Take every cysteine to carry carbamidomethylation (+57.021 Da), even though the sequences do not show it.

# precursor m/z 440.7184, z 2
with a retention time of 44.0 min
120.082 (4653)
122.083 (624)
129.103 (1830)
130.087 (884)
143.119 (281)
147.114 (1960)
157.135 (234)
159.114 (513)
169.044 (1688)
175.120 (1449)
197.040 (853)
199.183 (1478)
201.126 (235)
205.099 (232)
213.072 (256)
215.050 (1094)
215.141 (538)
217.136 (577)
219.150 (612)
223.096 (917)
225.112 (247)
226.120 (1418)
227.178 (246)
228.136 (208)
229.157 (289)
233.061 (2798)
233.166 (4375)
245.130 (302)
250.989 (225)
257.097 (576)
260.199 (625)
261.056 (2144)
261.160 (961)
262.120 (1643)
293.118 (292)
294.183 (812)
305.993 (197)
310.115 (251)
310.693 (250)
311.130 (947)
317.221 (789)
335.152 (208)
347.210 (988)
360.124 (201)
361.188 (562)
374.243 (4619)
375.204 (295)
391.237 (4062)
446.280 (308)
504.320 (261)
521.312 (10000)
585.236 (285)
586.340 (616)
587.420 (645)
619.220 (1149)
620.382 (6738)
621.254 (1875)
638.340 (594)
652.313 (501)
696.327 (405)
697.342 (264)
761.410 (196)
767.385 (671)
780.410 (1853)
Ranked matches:
  [+43.0058]-GCVFGGLK - probable, 90%
Modifications: carbamylation on the N-terminus
Calculated monoisotopic mass: 879.4273 Da
Error: -5.7 ppm
Backbone bonds with an ion: 7 of 7
Organism: Homo sapiens
Ions assigned:
  521.312 y5
  620.382 y6
  120.082 imm. F
  374.243 y4
  147.114 y1
  621.254 b6
  780.410 y7
  129.103 y1-H2O
  262.120 int. FGG
  261.160 y5++
  130.087 y1-NH3
  317.221 y3
  260.199 y2
  361.188 int. VFGG
  375.204 int. FGGL
  310.693 y6++
  205.099 int. FG
  228.136 int. GGL

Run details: Source organism: Homo sapiens. enzyme=trypsin. Fragmentation mode: HCD.